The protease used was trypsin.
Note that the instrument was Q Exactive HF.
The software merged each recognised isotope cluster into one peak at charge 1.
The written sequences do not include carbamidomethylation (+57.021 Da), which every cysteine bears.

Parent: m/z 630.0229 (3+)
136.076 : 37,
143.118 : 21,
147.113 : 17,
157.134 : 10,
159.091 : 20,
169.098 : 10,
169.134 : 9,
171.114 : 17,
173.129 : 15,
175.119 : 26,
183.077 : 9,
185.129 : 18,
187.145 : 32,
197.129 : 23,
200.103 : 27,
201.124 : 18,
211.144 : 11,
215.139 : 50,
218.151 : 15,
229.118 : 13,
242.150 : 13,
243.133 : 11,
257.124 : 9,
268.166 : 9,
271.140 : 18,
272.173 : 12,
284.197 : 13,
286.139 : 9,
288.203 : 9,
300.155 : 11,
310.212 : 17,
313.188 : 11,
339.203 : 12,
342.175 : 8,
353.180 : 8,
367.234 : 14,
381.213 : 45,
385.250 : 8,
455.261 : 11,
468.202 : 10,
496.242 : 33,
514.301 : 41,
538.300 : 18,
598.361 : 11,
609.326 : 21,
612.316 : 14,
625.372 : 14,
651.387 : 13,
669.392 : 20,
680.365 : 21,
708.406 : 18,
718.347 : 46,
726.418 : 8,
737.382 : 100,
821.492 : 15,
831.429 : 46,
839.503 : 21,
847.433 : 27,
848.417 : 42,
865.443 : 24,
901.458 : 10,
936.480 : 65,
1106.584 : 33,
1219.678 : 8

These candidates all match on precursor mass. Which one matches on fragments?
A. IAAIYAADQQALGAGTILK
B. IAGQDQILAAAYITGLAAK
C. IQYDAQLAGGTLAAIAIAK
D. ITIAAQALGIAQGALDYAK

ITIAAQALGIAQGALDYAK, choice D. Matched ions (b and y): 3 for A, 4 for B, 3 for C and 15 for D.

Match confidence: 99%
Fragment annotation: 136.076 imm Y, 143.118 internal LG-CO, 147.113 y1, 157.134 internal IA-CO, 171.114 internal LG, 185.129 internal IA, 187.145 a2, 197.129 b2-H2O, 200.103 internal AQ, 201.124 y2-NH3, 215.139 b2, 218.151 y2, 229.118 internal LD, 242.150 internal ALG, 257.124 internal AQG, 271.140 internal AAQ, 284.197 internal LGI, 300.155 internal ALD, 310.212 b3-H2O, 313.188 internal QAL, 381.213 y3, 496.242 y4, 598.361 b6, 609.326 y5, 651.387 b7-H2O, 669.392 b7, 680.365 y6, 737.382 y7, 821.492 b9-H2O, 839.503 b9, 847.433 y8-H2O, 848.417 y8-NH3, 865.443 y8, 936.480 y9, 1106.584 y11, 1219.678 y12